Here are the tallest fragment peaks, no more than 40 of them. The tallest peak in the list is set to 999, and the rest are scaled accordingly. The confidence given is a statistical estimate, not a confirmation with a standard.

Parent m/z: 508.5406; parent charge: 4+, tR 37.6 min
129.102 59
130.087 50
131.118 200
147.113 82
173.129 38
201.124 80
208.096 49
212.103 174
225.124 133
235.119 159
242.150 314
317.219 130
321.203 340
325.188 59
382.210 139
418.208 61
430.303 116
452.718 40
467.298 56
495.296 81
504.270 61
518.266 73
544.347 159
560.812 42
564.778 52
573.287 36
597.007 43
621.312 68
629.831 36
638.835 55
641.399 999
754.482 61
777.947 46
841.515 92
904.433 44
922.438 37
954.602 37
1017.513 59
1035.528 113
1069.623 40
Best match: LQPHSNGKVDLSLPNIGIK at M+1
Probability: 0.90
Calculated mass: 2029.1320 Da
Protein match: Mevalonate kinase (MVK, Q03426)
Location: 41-59
Species: Homo sapiens
Neutral mass: 2030.133 Da (M+1 peak)
Fragment matches: y1-H2O at 129.102 | y1-NH3 at 130.087 | y1 at 147.113 | internal-LS-CO at 173.129 | internal-LS at 201.124 | internal-PN at 212.103 | b2-NH3 at 225.124 | internal-PH at 235.119 | b2 at 242.150 | y3 at 317.219 | y6++ at 321.203 | internal-LPN at 325.188 | internal-PNIG at 382.210 | y4 at 430.303 | internal-PNIGI at 495.296 | y5 at 544.347 | y17+++ at 597.007 | internal-PHSNGK at 621.312 | b12-H2O++ at 629.831 | b12++ at 638.835 | y6 at 641.399 | y7 at 754.482 | y15++ at 777.947 | y8 at 841.515 | y9 at 954.602 | y10 at 1069.623

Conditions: Sample origin: Homo sapiens. Enzyme: trypsin. These are HCD spectra.